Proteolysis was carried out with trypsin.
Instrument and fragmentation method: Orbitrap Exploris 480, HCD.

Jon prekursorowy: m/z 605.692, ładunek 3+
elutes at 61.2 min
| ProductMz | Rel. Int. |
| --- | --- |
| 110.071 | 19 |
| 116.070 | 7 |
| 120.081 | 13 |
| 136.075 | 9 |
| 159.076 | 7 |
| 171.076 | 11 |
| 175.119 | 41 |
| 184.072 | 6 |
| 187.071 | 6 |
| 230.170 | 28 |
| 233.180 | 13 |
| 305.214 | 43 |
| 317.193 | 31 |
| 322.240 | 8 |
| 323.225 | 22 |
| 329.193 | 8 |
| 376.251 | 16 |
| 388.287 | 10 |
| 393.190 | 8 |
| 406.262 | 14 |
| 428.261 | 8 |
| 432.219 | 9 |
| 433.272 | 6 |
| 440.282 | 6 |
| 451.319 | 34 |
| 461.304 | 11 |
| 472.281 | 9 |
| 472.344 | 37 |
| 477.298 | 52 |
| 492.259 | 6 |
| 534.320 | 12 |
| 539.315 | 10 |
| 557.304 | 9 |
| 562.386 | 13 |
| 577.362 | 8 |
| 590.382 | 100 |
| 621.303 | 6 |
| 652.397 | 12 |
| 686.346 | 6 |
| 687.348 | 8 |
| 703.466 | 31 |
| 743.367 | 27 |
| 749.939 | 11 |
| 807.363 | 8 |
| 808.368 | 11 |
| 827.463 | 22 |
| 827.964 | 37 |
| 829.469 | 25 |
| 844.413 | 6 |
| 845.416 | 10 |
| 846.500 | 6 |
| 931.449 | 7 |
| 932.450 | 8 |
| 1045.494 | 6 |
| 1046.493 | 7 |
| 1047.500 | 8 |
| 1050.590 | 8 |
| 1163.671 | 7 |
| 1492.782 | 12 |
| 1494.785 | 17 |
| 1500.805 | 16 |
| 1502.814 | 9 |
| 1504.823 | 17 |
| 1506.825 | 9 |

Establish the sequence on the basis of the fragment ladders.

The neutral mass of the precursor (m/z 605.692, 3+) is 1814.054 Da.

y ions, from the C-terminus, starting at water plus a proton (19.018):
y1 175.119: +156.101 = R
y3 317.193: +142.074 = a gap consistent with A + A
y4 432.219: +115.026 = D
y? 1050.590: +618.371 = possibly K(+304.21) + W (order not shown)
y? 1163.671: +113.081 = L/I
Last y ion to MH+: 651.39 = a stretch that the mass alone does not identify

b series, N-terminal end first, starting from the mass of a proton (1.007):
b1 376.251: +375.244 = A with the terminal +304.21
b2 539.315: +163.064 = Y
b3 652.397: +113.082 = L/I

Together the steps give [TMTpro]-AYLL{618.371}D{142.074}R, with each open stretch written as its mass. L stands for leucine or isoleucine, which have the same mass.

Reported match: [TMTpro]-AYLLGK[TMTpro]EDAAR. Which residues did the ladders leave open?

Gap 618.371 -> GK[TMTpro]E (618.366)
Gap 142.074 -> AA (142.074)
The peptide's calculated mass is 1814.055 Da.

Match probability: 99%
Peak identities:
| m/z | ion |
|---|---|
| 175.119 | y1 |
| 317.193 | y3 |
| 432.219 | y4 |
| 1050.590 | y7 |
| 1163.671 | y8 |
| 376.251 | b1 |
| 539.315 | b2 |
| 652.397 | b3 |
| 749.939 | b8(2+) |
| 136.075 | immonium Y |
| 305.214 | cleaved tag |
Looks chimeric with: [TMTpro]-TALINSTGEEVAM[Oxidation]R (3+), giving y3 393.190, b2 477.298, y4 492.259, b3 590.382, y5 621.303, b4 703.466, y7 807.363